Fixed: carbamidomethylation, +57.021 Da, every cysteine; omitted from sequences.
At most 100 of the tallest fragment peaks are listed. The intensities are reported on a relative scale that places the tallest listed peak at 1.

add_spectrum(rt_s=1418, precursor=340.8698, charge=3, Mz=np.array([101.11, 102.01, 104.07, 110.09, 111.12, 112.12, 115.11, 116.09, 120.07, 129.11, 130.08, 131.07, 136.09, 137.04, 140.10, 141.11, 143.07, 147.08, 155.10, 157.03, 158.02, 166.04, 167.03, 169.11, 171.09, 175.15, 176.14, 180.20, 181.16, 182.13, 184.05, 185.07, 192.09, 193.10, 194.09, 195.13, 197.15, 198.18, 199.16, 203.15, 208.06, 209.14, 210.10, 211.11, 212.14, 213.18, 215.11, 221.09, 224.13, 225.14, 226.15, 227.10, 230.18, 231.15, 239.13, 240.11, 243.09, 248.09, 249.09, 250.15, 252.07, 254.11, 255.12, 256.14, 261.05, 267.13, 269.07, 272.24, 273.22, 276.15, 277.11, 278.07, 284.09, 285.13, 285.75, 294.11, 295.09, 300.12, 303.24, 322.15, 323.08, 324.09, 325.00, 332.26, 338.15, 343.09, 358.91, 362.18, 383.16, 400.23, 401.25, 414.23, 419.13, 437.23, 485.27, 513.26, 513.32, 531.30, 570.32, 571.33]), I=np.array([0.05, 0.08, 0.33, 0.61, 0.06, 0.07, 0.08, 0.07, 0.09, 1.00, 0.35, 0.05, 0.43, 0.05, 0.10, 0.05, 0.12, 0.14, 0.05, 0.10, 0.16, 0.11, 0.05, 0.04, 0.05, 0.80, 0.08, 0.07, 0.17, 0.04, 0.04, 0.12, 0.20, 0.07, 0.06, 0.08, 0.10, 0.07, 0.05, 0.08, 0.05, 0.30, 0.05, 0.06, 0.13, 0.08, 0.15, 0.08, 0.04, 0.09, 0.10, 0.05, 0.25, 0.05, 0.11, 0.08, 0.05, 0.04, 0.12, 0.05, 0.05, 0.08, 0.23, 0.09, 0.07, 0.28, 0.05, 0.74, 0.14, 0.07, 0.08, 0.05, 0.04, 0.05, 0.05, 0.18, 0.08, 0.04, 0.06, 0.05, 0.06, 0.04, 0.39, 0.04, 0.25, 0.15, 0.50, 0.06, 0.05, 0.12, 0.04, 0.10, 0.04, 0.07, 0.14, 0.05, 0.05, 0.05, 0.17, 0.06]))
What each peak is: {"y1": 175.15, "y2": 272.24, "y3": 400.23, "y5": 570.32, "b2": 209.14, "b3": 338.15, "b4^2": 226.15, "a2": 181.16, "y2-NH3 or b5^2": 255.12, "Imm-H": 110.09, "y3 M+1": 401.25, "y5 M+1": 571.33}
Best candidate: AHELGLKPR, near certain, 99%
PTMs: none | Precursor error: -0.0 ppm | Protein match: 3-ketoacyl-CoA thiolase (fadA, Q8X8J4) | Protein positions: 256-264 | Precursor neutral mass: 1019.588 Da | Order not fixed by the main ion series: A1-H2, G5-L6

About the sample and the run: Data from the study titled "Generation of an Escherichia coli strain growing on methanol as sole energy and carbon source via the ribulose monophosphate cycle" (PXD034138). Material from Escherichia coli was analysed. The study compares the proteome of an ancestral methanol-dependent Escherichia coli strain (BW25113 ΔfrmA ΔtpiA expressing mdh, hps and phi) grown on methanol plus pyruvate with that of an evolved synthetic methylotroph grown on methanol alone. Five biological replicate cultures per strain were harvested at mid-exponential phase and analysed by label-free proteomics. The sample: material: cells. Proteins were subjected to digestion with trypsin. Run on Orbitrap Fusion Lumos. MS2 resolution: low (0.5 m/z tolerance).